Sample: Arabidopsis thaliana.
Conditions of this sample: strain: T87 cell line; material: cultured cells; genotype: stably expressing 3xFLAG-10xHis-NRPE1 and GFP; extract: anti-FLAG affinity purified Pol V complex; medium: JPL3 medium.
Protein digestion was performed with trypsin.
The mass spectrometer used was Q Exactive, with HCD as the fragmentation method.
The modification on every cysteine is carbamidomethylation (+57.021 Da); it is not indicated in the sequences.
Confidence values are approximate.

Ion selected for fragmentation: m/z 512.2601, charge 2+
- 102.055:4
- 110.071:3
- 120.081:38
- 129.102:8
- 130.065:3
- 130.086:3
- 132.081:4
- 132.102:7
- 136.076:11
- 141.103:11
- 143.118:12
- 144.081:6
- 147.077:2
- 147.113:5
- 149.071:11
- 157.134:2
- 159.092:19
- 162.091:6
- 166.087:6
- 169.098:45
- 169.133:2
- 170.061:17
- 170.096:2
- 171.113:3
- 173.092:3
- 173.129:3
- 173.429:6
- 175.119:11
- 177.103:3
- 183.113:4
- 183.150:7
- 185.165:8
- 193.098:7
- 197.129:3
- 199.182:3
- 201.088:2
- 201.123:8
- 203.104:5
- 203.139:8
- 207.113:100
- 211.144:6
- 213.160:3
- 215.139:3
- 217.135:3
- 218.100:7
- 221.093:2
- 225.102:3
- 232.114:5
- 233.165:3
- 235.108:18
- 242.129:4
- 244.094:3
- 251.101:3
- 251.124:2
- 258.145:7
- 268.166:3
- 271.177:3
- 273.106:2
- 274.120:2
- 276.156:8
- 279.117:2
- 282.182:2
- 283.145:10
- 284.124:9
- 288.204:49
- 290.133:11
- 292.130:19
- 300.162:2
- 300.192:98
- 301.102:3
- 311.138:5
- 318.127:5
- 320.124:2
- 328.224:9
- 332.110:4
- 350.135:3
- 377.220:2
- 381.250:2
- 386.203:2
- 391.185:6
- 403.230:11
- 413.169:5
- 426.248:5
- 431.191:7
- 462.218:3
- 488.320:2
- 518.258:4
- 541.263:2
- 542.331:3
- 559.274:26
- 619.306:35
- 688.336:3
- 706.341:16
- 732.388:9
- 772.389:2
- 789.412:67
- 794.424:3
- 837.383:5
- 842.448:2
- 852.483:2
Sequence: SFGITDDLR
Confidence: 0.99
Calculated monoisotopic mass: 1022.5033 Da
Matched intensity: 39%
Precursor neutral mass: 1022.506 Da
Specificity: one end was not made by the enzyme
Peak labels: 120.081 [F immonium] | 175.119 [y1] | 207.113 [a2] | 235.108 [b2] | 271.177 [y2-17] | 274.120 [b3-18] | 288.204 [y2] | 292.130 [b3] | 332.110 [TDD internal] | 386.203 [y3-17] | 403.230 [y3] | 518.258 [y4] | 619.306 [y5] | 732.388 [y6] | 772.389 [y7-17] | 789.412 [y7]